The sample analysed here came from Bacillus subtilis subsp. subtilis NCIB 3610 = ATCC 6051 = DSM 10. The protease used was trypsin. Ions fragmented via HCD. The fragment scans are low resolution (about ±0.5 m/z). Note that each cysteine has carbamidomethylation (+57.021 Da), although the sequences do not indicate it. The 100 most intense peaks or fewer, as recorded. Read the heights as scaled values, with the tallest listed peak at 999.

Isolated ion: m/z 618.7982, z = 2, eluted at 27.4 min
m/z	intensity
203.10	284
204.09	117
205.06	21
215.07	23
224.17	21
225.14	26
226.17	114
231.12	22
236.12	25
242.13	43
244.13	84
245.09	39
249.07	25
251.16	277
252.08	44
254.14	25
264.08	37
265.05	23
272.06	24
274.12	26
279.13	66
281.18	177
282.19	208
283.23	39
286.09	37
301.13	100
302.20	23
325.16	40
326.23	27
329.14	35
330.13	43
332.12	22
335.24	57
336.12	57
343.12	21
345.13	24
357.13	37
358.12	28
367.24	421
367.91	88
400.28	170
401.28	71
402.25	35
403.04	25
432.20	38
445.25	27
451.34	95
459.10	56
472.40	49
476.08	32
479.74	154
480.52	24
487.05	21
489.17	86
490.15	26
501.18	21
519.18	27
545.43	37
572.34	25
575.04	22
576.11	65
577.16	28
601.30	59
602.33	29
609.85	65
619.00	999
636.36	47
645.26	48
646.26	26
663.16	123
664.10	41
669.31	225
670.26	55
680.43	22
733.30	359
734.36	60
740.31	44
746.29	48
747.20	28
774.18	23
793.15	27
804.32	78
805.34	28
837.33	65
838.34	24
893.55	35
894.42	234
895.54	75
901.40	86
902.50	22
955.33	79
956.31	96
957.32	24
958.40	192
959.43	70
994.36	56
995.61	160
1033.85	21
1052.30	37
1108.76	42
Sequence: FMGPAPM(+15.99)SQVR
Confidence: almost certain, 99%
Monoisotopic mass: 1235.5791 Da
Share of listed intensity explained: 30%
Backbone bonds with an ion: 8 of 10
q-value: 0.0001
Protein match: Succinate dehydrogenase iron-sulfur subunit (sdhB, P08066)
Measured neutral mass: 1235.582 Da
Assignments: 251.16 is a2, 274.12 is y2, 279.13 is b2, 336.12 is b3, 367.24 is y6++, 451.34 is y8++, 479.74 is y9++, 489.17 is y4, 490.15 is y4 isotope, 545.43 is y10++, 601.30 is b6, 602.33 is b6 isotope, 609.85 is precursor-H2O++, 636.36 is y5, 733.30 is y6, 734.36 is y6 isotope, 804.32 is y7, 805.34 is y7 isotope, 901.40 is y8, 902.50 is y8 isotope, 958.40 is y9, 959.43 is y9 isotope